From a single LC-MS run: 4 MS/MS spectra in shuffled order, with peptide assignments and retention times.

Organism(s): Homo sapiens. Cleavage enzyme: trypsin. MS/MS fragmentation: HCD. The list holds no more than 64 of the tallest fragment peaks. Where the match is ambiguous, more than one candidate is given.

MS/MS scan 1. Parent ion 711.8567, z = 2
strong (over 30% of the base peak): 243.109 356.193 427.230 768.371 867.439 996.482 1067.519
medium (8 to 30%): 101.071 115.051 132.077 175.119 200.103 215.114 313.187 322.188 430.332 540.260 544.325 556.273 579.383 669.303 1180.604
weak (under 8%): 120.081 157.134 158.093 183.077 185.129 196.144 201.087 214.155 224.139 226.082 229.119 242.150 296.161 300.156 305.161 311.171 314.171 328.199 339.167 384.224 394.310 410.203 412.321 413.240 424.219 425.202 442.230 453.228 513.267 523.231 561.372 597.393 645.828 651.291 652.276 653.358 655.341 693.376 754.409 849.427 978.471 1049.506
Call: [+43.0058]-AQLAEVVESMFR (prob. 99%)
Annotation:
ion	m/z
b2	243.109
y9	1067.519
b3	356.193
y8	996.482
y6	768.371
y7	867.439
b4	427.230
y4	540.260
y5	669.303
y10	1180.604
imm Q	101.071
b5	556.273
b1	115.051
y1	175.119
a2	215.114
y2	322.188
int(QLA)	313.187
a3	328.199
y3	453.228
b6	655.341
int(LAE)	314.171
y8-H2O	978.471
b3-NH3	339.167
int(AE)	201.087
y2-NH3	305.161
y11-H2O++	645.828
b2-NH3	226.082
int(QLAE)	442.230
int(QL-CO)	214.155
int(LA)	185.129
imm F	120.081
int(QL)	242.150
y9-H2O	1049.506
int(AE-H2O)	183.077
b4-NH3	410.203
y5-H2O	651.291
int(EV)	229.119
int(LAE-H2O)	296.161
int(AEV)	300.156
y4-NH3	523.231
int(LA-CO)	157.134
int(LAEV)	413.240
y1-NH3	158.093
b7	754.409
y7-H2O	849.427
y5-NH3	652.276
RT (min): 108.9

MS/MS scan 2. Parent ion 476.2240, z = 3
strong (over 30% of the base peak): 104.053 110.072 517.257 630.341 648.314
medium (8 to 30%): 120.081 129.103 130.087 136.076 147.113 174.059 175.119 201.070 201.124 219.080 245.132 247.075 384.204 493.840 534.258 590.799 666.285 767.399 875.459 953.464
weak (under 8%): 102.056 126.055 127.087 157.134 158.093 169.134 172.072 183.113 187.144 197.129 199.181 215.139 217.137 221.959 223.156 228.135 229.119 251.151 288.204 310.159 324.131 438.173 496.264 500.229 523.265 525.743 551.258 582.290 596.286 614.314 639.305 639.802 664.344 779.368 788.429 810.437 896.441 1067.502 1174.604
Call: MDLNGEHLPNMR (prob. 99%)
Annotation:
ion	m/z
y4	517.257
imm M	104.053
imm H	110.072
y5	630.341
y11++	648.314
y6	767.399
b2	247.075
int(DL-CO)	201.124
y9++	534.258
y1	175.119
y10++	590.799
y6++	384.204
a2	219.080
y8	953.464
y9-NH3++	525.743
int(GEH)	324.131
y4-NH3	500.229
int(HL)	251.151
y9	1067.502
imm E	102.056
y11-NH3++	639.802
int(DL)	229.119
int(NGEH)	438.173
y11-H2O++	639.305
y10-NH3++	582.290
int(NG)	172.072
int(LN)	228.135
int(HL-CO)	223.156
y7	896.441
y1-NH3	158.093
RT (min): 51.5

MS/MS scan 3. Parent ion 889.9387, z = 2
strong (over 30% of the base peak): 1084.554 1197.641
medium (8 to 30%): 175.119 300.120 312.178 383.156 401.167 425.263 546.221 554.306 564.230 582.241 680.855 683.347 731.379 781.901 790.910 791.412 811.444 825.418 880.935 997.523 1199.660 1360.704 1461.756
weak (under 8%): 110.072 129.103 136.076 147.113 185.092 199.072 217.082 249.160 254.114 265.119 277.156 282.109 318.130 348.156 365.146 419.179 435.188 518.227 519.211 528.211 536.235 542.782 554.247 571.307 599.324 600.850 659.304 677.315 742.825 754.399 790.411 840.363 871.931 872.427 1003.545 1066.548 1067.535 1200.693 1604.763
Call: ESTTYISWKEELHR (prob. 99%)
Annotation:
ion	m/z
y8	1084.554
y9	1197.641
precursor-H2O++	880.935
y7	997.523
b4-H2O	401.167
y1	175.119
y6	811.444
y10	1360.704
y5	683.347
b5-H2O	564.230
y12++	781.901
y4	554.306
y2	312.178
y10++	680.855
y11++	731.379
y3	425.263
b3-H2O	300.120
y13++	825.418
y11	1461.756
b5	582.241
imm Y	136.076
y9++	599.324
a5	554.247
b4	419.179
y8++	542.782
int(TY)	265.119
b2	217.082
y8-H2O	1066.548
b2-H2O	199.072
b6-H2O	677.315
int(YI-CO)	249.160
imm H	110.072
y8-NH3	1067.535
b3	318.130
b13	1604.763
int(YI)	277.156
RT (min): 52.3

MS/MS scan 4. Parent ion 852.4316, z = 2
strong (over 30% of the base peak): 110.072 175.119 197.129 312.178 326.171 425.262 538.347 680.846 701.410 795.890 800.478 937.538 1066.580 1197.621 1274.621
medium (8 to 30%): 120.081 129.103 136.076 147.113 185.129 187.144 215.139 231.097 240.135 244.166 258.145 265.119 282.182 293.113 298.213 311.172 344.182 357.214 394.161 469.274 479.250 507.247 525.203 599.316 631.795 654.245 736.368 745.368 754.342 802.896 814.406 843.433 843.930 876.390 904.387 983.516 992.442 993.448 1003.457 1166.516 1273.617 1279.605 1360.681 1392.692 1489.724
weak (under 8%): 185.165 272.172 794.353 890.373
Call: ITEYMEHVYLIHR (prob. 99%)
Annotation:
ion	m/z
y5	701.410
y7	937.538
y8	1066.580
y6	800.478
y1	175.119
y2	312.178
y9	1197.621
y12++	795.890
y10++	680.846
b3-H2O	326.171
b2-H2O	197.129
y4	538.347
imm H	110.072
y3	425.262
b3	344.182
a2	187.144
b7	904.387
b2	215.139
b8	1003.457
imm Y	136.076
y7++	469.274
int(TEY)	394.161
y11++	745.368
y10	1360.681
y11	1489.724
b9	1166.516
precursor-H2O++ 13C	843.930
b4	507.247
y9++	599.316
a7	876.390
a4	479.250
b10	1279.605
b11	1392.692
precursor-H2O++	843.433
int(TE)	231.097
int(EY-CO)	265.119
y11-H2O++	736.368
int(EY)	293.113
int(TEYM)	525.203
RT (min): 57.7